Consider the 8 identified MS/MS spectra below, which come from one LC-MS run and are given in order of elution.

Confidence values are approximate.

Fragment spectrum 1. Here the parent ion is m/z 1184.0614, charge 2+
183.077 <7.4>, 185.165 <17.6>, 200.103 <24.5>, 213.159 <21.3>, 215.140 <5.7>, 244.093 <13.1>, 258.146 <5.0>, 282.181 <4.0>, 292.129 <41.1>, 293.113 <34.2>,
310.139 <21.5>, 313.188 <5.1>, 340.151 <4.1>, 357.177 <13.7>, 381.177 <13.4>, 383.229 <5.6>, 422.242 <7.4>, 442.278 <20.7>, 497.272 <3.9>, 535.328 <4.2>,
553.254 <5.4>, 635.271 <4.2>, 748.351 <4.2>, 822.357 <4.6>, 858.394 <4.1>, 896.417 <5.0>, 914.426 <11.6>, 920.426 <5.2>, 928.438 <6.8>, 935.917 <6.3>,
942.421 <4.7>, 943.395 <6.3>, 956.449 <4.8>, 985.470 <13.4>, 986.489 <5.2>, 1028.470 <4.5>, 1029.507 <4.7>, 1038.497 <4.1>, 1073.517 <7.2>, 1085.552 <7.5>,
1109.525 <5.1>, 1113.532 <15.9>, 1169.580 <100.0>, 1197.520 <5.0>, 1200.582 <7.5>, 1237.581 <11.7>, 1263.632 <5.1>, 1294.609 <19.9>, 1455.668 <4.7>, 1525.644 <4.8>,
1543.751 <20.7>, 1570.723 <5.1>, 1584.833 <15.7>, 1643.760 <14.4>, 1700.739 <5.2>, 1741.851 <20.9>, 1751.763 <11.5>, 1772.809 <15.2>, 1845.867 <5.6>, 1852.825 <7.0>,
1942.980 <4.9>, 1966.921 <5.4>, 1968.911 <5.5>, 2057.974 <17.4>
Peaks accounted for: 310.139 is y2+ +QY, 381.177 is y3+ +A, 1109.525 is y9+, 1237.581 is y11+ +GA, 1294.609 is y12+ +G, 1852.825 is y17+, 213.159 is b2+ +VL, 1073.517 is b10+, 1643.760 is b16+, 1772.809 is b17+ +E, 2057.974 is b20+ +TLA, 292.129 is y2-H2O+, 293.113 is y2-NH3+, 282.181 is b3-H2O+, 383.229 is b4-H2O+, 497.272 is b5-H2O+, 942.421 is b9-H2O+, 943.395 is b9-NH3+, 1968.911 is b19-H2O+, 185.165 is a2+, 313.188 is int(LAQ)
Assignment: VLSTNTDDNIGGAHFTETLAQY [90%]
Formula: C102H155N27O38 | Backbone bonds with an ion: 9 of 21 | Protein's organism: Homo sapiens

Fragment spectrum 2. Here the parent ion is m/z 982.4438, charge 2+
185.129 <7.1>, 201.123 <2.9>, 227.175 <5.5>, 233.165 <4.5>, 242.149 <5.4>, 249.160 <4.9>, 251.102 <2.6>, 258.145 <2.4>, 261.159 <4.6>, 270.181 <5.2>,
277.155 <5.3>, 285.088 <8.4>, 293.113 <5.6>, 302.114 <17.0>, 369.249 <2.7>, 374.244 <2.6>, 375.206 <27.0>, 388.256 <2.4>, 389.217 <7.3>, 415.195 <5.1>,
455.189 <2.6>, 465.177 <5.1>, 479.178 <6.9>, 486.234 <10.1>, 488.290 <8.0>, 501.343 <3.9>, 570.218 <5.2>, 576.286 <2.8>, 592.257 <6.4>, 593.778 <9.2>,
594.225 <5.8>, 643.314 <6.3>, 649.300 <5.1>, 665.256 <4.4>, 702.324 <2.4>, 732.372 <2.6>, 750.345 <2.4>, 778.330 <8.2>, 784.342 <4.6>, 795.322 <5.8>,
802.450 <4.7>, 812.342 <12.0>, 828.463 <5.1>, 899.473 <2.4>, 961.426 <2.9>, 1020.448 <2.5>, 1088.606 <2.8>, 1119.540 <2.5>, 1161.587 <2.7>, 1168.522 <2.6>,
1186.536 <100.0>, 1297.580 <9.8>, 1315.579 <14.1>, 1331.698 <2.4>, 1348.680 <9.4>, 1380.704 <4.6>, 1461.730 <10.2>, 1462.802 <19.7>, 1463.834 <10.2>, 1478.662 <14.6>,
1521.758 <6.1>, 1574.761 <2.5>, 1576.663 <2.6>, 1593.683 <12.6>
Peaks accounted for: 375.206 is y3+ +PMK, 488.290 is y4+ +L, 732.372 is y6+ +DE, 961.426 is y8+ +ND, 1186.536 is y10+ +PQ, 593.778 is y10++, 1315.579 is y11+ +E, 1478.662 is y12+ +Y, 1593.683 is y13+ +D, 185.129 is b2+ +AL, 486.234 is b4+ +WD, 649.300 is b5+ +Y, 778.330 is b6+ +E, 1168.522 is y10-H2O+, 1297.580 is y11-H2O+, 1576.663 is y13-NH3+, 750.345 is a6+, 293.113 is int(YE), 302.114 is int(WD), 415.195 is int(LWD), 455.189 is int(PQND), 465.177 is int(WDY), 570.218 is int(PQNDD)
Assignment: ALWDYEPQNDDELPMK [99%]
Formula: C87H126N20O30S | Backbone bonds with an ion: 9 of 15 | Protein's organism: Homo sapiens

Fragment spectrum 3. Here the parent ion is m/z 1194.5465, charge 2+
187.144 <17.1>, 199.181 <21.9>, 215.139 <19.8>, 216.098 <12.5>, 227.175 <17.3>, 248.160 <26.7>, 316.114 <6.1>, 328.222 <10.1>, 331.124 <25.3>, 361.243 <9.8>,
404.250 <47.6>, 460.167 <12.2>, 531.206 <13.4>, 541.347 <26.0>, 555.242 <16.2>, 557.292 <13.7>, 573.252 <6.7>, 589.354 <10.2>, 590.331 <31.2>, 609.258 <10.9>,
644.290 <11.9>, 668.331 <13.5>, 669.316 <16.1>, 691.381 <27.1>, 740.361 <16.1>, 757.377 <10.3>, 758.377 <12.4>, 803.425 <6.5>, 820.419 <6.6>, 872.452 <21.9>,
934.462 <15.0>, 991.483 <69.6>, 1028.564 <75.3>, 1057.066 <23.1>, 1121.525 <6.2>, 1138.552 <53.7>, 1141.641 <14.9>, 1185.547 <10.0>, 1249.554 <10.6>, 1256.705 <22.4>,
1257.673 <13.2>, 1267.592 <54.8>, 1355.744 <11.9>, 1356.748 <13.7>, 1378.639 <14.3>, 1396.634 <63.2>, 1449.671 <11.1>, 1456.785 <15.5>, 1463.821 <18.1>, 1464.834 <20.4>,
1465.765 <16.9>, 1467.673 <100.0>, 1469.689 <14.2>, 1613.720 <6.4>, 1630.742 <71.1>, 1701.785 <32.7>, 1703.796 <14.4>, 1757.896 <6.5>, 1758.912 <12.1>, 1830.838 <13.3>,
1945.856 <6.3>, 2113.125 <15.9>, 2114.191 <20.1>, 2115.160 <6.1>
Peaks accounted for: 248.160 is y2+ +TK, 404.250 is y4+ +GV, 590.331 is y5+ +W, 691.381 is y6+ +T, 820.419 is y7+ +E, 934.462 is y8+ +N, 1138.552 is y10+ +FG, 1267.592 is y11+ +E, 1467.673 is y13+ +AE, 1630.742 is y14+ +Y, 1701.785 is y15+ +A, 1830.838 is y16+ +E, 1945.856 is y17+ +D, 227.175 is b2+ +LI, 328.222 is b3+ +T, 557.292 is b5+ +ND, 757.377 is b7+ +EA, 991.483 is b9+ +YA, 1249.554 is b11+ +EE, 1396.634 is b12+ +F, 1121.525 is y10-NH3+, 1449.671 is y13-H2O+, 1613.720 is y14-NH3+, 668.331 is b6-H2O+, 669.316 is b6-NH3+, 199.181 is a2+, 1185.547 is parent-NH3++, 187.144 is int(IT-CO), 215.139 is int(IT), 216.098 is int(TN), 316.114 is int(DEA), 331.124 is int(TND), 460.167 is int(TNDE), 758.377 is b7+ isotope
Assignment: LITNDEAYAEEFGNETWGVTK with an M+1 precursor [90%]
Formula: C106H155N25O38 | Backbone bonds with an ion: 17 of 20 | Protein's organism: Homo sapiens

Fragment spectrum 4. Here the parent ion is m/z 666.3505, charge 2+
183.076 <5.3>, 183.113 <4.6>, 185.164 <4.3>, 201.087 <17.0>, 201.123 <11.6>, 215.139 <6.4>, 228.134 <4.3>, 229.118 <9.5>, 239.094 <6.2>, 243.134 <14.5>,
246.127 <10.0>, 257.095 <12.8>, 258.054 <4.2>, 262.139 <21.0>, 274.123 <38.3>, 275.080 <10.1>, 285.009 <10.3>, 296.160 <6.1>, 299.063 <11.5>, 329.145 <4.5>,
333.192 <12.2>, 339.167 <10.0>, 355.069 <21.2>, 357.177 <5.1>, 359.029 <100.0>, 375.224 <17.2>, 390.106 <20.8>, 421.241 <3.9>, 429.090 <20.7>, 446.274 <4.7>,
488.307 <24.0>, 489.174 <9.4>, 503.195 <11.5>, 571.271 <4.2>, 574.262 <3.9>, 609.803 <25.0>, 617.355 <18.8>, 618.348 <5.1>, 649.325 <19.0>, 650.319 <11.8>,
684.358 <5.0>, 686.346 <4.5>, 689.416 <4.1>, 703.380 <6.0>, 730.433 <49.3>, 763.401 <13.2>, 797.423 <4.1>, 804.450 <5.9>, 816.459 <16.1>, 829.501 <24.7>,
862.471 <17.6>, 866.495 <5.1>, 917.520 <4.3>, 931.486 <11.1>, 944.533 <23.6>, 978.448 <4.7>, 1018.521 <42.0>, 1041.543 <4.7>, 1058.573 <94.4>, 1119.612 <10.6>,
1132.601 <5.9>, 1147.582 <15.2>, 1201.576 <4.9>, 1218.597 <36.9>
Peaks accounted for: 262.139 is y2+ +DK, 375.224 is y3+ +L, 488.307 is y4+ +L, 617.355 is y5+ +E, 730.433 is y6+ +L, 829.501 is y7+ +V, 944.533 is y8+ +D, 1058.573 is y9+ +N, 1218.597 is y10+ +C[Carbamidomethyl], 609.803 is y10++, 274.123 is b2+ +IC[Carbamidomethyl], 503.195 is b4+ +ND, 1041.543 is y9-NH3+, 1201.576 is y10-NH3+, 246.127 is a2+, 201.123 is int(LD-CO), 215.139 is int(LE-CO), 229.118 is int(LD), 243.134 is int(LE), 275.080 is int(C[Carbamidomethyl]N), 329.145 is int(NDV), 390.106 is int(C[Carbamidomethyl]ND), 489.174 is int(C[Carbamidomethyl]NDV)
Assignment: IC[Carbamidomethyl]NDVLELLDK [99%]
Formula: C57H98N14O20S | Backbone bonds with an ion: 9 of 10 | Protein's organism: Homo sapiens

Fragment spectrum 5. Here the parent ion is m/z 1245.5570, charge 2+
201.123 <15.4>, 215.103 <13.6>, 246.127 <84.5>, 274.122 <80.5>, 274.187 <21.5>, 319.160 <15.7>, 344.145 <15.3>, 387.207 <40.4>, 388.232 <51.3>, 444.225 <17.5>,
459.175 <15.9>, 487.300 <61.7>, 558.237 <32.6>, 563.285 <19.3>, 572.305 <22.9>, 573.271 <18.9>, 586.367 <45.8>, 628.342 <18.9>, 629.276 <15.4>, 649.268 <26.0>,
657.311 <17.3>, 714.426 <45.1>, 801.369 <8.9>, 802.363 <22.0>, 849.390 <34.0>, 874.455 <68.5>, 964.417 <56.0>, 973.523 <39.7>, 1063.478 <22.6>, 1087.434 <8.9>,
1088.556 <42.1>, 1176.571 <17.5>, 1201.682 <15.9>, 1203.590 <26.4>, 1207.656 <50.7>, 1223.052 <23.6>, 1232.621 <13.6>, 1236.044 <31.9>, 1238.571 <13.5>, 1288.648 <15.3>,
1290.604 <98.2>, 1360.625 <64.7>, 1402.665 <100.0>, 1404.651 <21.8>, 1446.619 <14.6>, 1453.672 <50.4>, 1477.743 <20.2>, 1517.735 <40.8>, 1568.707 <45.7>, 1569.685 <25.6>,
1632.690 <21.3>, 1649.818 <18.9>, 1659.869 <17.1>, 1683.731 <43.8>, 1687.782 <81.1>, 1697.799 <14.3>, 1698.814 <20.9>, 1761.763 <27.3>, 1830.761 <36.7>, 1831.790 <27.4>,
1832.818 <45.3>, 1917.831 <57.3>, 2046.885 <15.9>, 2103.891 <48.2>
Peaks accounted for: 274.187 is y2+ +VR, 388.232 is y3+ +N, 487.300 is y4+ +V, 586.367 is y5+ +V, 714.426 is y7+ +GA, 874.455 is y8+ +C[Carbamidomethyl], 973.523 is y9+ +V, 1088.556 is y10+ +D, 1203.590 is y11+ +D, 1290.604 is y12+ +S, 1453.672 is y13+ +Y, 1568.707 is y14+ +D, 1683.731 is y15+ +D, 1917.831 is y17+ +SF, 2046.885 is y18+ +E, 2103.891 is y19+ +G, 274.122 is b2+ +C[Carbamidomethyl]L, 387.207 is b3+ +I, 444.225 is b4+ +G, 573.271 is b5+ +E, 246.127 is a2+, 215.103 is int(DV)
Assignment: C[Carbamidomethyl]LIGESFDDYSDDVC[Carbamidomethyl]GAVVNVR [99%]
Formula: C104H160N28O39S2 | Backbone bonds with an ion: 17 of 21 | Protein's organism: Homo sapiens

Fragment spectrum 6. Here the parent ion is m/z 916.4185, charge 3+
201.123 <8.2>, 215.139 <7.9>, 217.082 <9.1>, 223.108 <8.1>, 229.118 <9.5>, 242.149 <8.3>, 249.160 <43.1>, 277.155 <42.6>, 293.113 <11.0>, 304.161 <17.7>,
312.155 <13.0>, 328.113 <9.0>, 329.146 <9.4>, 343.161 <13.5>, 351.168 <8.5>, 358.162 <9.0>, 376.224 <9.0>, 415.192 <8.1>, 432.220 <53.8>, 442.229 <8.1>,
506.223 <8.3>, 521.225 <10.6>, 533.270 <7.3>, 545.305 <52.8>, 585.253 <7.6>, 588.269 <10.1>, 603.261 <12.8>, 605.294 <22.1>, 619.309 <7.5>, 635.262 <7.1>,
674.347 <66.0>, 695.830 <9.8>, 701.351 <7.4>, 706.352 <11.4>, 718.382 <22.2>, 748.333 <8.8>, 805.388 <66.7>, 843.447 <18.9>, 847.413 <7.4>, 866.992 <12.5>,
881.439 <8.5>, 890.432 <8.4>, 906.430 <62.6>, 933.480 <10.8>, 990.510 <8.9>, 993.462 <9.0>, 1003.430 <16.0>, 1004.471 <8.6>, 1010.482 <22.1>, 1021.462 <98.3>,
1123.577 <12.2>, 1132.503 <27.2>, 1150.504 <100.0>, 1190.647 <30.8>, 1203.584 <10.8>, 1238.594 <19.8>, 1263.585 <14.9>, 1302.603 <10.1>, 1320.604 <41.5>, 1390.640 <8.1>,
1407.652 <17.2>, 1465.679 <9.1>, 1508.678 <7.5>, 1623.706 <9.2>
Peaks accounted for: 304.161 is y2+ +ER, 432.220 is y3+ +Q, 545.305 is y4+ +I, 674.347 is y5+ +E, 805.388 is y6+ +M, 906.430 is y7+ +T, 1021.462 is y8+ +D, 1150.504 is y9+ +E, 1263.585 is y10+ +L, 1320.604 is y11+ +G, 1407.652 is y12+ +S, 1508.678 is y13+ +T, 1623.706 is y14+ +D, 277.155 is b2+ +YL, 376.224 is b3+ +V, 605.294 is b5+ +ND, 718.382 is b6+ +I, 881.439 is b7+ +Y, 1010.482 is b8+ +E, 1123.577 is b9+ +L, 1238.594 is b10+ +D, 415.192 is y3-NH3+, 1132.503 is y9-H2O+, 1302.603 is y11-H2O+, 588.269 is b5-NH3+, 701.351 is b6-NH3+, 993.462 is b8-NH3+, 1465.679 is b13-H2O+, 249.160 is a2+, 201.123 is int(DI-CO), 217.082 is int(DT), 229.118 is int(DI), 242.149 is int(IQ), 293.113 is int(YE), 329.146 is int(VND), 343.161 is int(NDI), 358.162 is int(ELD), 442.229 is int(LVND), 506.223 is int(NDIY), 521.225 is int(DIYE)
Assignment: YLVNDIYELDTSGLEDTMEIQER with an M+1 precursor [90%]
Formula: C118H184N28O45S | Backbone bonds with an ion: 19 of 22 | Protein's organism: Homo sapiens

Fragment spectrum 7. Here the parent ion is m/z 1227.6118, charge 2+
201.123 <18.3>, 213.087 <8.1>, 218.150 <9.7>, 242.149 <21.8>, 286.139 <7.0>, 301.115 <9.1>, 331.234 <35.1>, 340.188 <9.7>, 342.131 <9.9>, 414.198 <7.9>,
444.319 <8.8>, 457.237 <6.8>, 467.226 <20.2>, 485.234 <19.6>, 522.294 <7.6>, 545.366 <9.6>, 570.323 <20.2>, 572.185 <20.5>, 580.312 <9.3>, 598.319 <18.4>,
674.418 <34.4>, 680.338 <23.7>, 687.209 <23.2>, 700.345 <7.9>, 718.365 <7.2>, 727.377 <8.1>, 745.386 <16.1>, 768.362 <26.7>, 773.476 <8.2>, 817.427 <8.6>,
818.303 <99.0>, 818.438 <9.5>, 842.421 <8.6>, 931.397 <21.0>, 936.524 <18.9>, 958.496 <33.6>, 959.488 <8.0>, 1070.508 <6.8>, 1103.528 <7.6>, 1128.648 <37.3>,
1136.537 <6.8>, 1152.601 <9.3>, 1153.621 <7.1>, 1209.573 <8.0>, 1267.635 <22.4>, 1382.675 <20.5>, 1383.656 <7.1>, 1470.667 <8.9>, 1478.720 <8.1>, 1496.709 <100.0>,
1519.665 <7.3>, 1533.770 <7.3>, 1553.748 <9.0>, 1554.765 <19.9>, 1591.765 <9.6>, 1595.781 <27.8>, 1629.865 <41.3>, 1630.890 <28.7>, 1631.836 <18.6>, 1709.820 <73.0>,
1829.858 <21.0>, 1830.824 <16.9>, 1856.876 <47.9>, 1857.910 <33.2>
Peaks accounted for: 218.150 is y2+ +AK, 331.234 is y3+ +I, 444.319 is y4+ +I, 545.366 is y5+ +T, 773.476 is y7+ +VE, 1152.601 is y10+ +SEY, 1267.635 is y11+ +N[Deamidated], 1382.675 is y12+ +D, 1496.709 is y13+ +N, 1595.781 is y14+ +V, 1709.820 is y15+ +N, 1856.876 is y16+ +F, 242.149 is b3+ +ALG, 485.234 is b6+ +AGD, 598.319 is b7+ +L, 745.386 is b8+ +F, 958.496 is b10+ +NV, 201.123 is y2-NH3+, 467.226 is b6-H2O+, 580.312 is b7-H2O+, 727.377 is b8-H2O+, 457.237 is a6+, 570.323 is a7+, 286.139 is int(GDL), 301.115 is int(GAGD)
Assignment: ALGAGDLFNVNDN[Deamidated]SEYVETIIAK [99%]
Formula: C108H168N26O39 | Backbone bonds with an ion: 14 of 22 | Protein's organism: Homo sapiens

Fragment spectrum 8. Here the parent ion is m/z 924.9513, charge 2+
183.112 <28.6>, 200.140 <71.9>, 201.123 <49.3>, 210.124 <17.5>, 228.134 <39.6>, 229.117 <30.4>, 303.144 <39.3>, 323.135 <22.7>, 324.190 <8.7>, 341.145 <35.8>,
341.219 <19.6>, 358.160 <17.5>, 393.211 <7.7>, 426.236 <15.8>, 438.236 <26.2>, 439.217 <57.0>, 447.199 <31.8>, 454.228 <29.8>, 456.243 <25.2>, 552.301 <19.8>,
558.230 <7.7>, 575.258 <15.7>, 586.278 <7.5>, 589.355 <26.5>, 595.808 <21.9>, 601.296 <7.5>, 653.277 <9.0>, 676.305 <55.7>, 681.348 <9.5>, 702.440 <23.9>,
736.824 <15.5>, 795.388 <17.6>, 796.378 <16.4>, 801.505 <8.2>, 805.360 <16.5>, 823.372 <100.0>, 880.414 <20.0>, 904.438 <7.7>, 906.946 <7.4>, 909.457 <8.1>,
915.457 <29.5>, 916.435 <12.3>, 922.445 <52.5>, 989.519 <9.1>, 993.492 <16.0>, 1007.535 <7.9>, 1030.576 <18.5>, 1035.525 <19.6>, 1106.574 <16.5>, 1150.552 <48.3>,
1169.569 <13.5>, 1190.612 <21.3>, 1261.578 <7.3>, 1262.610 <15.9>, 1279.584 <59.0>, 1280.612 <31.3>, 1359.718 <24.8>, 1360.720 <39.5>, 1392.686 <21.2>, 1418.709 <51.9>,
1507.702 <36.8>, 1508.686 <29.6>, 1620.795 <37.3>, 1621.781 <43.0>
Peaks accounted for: 303.144 is y2+ +HF, 447.199 is y4+ +GS, 575.258 is y5+ +Q, 676.305 is y6+ +T, 823.372 is y7+ +F, 922.445 is y8+ +V, 1035.525 is y9+ +L, 1150.552 is y10+ +D, 1279.584 is y11+ +E, 1392.686 is y12+ +L, 1507.702 is y13+ +D, 1620.795 is y14+ +L, 228.134 is b2+ +QV, 341.219 is b3+ +L, 456.243 is b4+ +D, 558.230 is y5-NH3+, 805.360 is y7-H2O+, 904.438 is y8-H2O+, 1261.578 is y11-H2O+, 210.124 is b2-H2O+, 324.190 is b3-NH3+, 438.236 is b4-H2O+, 439.217 is b4-NH3+, 552.301 is b5-NH3+, 681.348 is b6-NH3+, 795.388 is b7-H2O+, 796.378 is b7-NH3+, 909.457 is b8-NH3+, 1007.535 is b9-H2O+, 200.140 is a2+, 915.457 is parent-H2O++, 201.123 is int(LD-CO), 229.117 is int(LD), 358.160 is int(DLE)
Assignment: QVLDLEDLVFTQGSHF with an M+1 precursor [90%]
Formula: C84H126N20O27 | Backbone bonds with an ion: 12 of 15 | Protein's organism: Homo sapiens

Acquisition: The sample under study is from Homo sapiens. The sample: run type: fraction series; material: cell lysate tryptic digest; method: 2D SCX-RP UHPLC-MS/MS, long gradients; fraction: SCX 10 mM salt step. These are HCD spectra.